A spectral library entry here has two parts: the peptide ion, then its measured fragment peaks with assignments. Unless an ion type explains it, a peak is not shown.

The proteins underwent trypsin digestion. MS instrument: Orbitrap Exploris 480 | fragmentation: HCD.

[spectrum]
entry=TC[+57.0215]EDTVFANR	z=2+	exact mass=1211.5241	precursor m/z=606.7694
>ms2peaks
951.454, 100 y8
822.408, 75 y7
507.263, 61 y4
262.083, 57 b2
707.381, 49 y6
175.117, 43 y1
234.088, 33 a2
804.396, 24 y7-H2O
Match confidence: 0.99